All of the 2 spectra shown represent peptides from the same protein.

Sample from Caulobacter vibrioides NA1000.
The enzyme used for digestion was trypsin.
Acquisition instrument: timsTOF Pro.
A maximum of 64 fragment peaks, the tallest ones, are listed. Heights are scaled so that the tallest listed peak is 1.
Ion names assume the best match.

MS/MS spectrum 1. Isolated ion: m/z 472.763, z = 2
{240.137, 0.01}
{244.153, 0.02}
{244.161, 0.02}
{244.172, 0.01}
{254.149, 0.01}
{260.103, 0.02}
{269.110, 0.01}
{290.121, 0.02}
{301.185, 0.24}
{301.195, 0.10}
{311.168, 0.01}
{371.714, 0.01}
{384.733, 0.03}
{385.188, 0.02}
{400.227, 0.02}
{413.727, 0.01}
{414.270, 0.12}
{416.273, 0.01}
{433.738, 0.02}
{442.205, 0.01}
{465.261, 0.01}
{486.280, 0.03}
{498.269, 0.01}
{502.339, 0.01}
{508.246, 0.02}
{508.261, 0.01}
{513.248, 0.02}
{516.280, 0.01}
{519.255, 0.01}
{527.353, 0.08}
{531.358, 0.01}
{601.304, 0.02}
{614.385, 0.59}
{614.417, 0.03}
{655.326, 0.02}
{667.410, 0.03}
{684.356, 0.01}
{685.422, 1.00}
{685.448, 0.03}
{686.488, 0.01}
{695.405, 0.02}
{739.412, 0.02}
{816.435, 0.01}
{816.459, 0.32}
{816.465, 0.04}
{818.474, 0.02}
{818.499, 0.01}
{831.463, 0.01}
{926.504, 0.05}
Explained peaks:
- y2 +PK, 244.161
- y3 +G, 301.185
- y4 +I, 414.270
- y5 +L, 527.353
- y6 +S, 614.385
- y7 +A, 685.422
- y8 +M, 816.465
- b3 +GAM, 260.103
- y7-H2O, 667.410
- y8-NH3++, 400.227
- b6-H2O, 513.248
Proposed sequence: GAMASLIGPK, probability 0.99

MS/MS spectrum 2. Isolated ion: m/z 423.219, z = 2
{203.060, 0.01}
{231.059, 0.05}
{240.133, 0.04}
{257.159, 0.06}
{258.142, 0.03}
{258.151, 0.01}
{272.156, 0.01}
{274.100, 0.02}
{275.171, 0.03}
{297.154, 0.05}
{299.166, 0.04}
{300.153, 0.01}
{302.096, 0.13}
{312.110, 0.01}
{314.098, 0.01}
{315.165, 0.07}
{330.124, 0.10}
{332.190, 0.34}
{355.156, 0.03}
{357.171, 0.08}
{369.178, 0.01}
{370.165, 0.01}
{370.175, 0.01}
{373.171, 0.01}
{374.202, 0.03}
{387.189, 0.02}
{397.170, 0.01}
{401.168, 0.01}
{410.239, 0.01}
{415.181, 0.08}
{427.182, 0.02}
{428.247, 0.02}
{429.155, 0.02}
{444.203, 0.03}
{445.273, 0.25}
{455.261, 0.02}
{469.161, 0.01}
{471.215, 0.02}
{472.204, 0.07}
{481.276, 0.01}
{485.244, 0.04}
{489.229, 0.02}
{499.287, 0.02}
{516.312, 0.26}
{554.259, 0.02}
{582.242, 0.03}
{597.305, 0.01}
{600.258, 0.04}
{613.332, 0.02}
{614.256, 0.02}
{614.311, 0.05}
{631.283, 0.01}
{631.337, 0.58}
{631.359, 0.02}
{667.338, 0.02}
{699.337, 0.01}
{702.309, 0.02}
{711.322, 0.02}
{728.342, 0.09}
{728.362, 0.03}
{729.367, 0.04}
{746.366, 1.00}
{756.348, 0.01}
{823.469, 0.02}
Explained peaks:
- y2 +QK, 275.171
- y3 +G, 332.190
- y4 +L, 445.273
- y5 +A, 516.312
- y6 +D, 631.337
- y7 +D, 746.366
- b3 +VDD, 330.124
- b4 +A, 401.168
- b7 +LGQ, 699.337
- y2-H2O, 257.159
- y2-NH3, 258.142
- y3-NH3, 315.165
- y4-NH3, 428.247
- y5-NH3, 499.287
- y6-H2O, 613.332
- y6-NH3, 614.311
- y7-H2O, 728.362
- a4, 373.171
- internal DD, 231.059
- internal DAL, 300.153
- internal DDA, 302.096
- internal DDAL, 415.181
Proposed sequence: VDDALGQK, probability 0.99

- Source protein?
  Malonyl CoA-acyl carrier protein transacylase (CCNA_01746, A0A0H3C853).

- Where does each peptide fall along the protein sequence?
  VDDALGQK (35-42), GAMASLIGPK (132-141).

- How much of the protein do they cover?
  Residues covered: 18; residues in the protein: 314; coverage: 6%.